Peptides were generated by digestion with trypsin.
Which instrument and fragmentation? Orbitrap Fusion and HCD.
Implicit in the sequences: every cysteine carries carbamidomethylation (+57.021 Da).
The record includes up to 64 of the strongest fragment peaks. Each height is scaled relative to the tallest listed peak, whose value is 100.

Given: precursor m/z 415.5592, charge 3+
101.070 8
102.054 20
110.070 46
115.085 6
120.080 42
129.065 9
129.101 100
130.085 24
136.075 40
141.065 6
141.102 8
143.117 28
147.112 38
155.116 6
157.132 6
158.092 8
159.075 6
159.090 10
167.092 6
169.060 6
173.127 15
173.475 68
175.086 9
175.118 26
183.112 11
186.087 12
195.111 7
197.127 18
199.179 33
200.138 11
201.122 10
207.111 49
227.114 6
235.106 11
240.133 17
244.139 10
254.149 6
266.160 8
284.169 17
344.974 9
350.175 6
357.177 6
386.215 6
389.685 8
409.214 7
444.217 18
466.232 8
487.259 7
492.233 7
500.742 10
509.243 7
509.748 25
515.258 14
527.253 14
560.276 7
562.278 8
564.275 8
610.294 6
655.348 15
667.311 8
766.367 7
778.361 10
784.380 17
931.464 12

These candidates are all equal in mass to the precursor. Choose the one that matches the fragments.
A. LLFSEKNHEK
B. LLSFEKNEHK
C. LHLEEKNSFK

B fits best. Per candidate, the matched b and y ions number 6 for A, 8 for B and 1 for C.

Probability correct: 99%
Peaks accounted for: 102.054 -> imm E | 110.070 -> imm H | 120.080 -> imm F | 129.101 -> y1-H2O | 130.085 -> y1-NH3 | 147.112 -> y1 | 199.179 -> a2 | 207.111 -> y3²⁺ | 266.160 -> y2-H2O | 284.169 -> y2 | 466.232 -> y7²⁺ | 500.742 -> y8-H2O²⁺ | 509.243 -> y4-H2O | 509.748 -> y8²⁺ | 527.253 -> y4 | 655.348 -> y5 | 931.464 -> y7